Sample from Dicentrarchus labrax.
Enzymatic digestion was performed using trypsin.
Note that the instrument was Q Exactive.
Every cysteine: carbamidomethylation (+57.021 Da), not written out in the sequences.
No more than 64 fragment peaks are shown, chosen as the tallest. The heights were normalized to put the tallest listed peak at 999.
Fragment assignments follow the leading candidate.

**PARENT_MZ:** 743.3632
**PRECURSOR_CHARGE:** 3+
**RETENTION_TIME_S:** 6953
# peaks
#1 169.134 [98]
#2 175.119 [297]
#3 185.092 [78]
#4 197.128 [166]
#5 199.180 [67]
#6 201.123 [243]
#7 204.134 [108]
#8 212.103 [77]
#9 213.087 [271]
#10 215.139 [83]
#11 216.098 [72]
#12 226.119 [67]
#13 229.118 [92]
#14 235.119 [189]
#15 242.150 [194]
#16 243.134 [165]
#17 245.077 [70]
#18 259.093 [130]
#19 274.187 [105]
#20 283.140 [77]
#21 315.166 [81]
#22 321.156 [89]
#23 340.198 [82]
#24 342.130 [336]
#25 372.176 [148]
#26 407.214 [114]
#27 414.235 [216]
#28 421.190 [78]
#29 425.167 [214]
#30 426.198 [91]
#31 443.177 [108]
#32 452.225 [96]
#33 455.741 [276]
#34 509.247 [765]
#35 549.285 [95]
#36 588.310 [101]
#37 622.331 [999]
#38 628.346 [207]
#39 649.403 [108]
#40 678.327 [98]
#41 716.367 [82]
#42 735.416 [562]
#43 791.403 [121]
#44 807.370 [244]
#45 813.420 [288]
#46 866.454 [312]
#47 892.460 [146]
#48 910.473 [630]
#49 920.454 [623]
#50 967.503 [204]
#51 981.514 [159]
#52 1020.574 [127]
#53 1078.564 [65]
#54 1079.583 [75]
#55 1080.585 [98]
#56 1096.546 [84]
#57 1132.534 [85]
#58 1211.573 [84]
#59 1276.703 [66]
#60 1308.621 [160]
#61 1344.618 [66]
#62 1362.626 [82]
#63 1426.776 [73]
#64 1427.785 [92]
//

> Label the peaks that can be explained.
y1 = 175.119, y3 = 452.225, y4 = 509.247, y5 = 622.331, y6 = 735.416, y7 = 866.454, y8 = 967.503, y9 = 1096.546, y10 = 1211.573, y11 = 1308.621, b4 = 549.285, b5 = 678.327, b6 = 807.370, b7 = 920.454, b9 = 1132.534, b11 = 1362.626, y2-NH3 = 321.156, b11-H2O = 1344.618, a7 = 892.460, internal PD-CO = 185.092, internal PD = 213.087, internal IE-CO = 215.139, internal IE = 243.134, internal DE = 245.077, internal EE = 259.093, internal PDE = 342.130, internal IEE = 372.176, internal CFI = 421.190, internal PDET = 443.177

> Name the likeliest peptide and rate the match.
{"KCFIEEIPDETMIIGNYR": "99%"}

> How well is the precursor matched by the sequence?
Calc. m/z 743.3624, error +1.1 ppm.

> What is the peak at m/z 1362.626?
The peak at m/z 1362.626 is assigned to b11, which represents the first 11 residues (KCFIEEIPDET), charge 1+.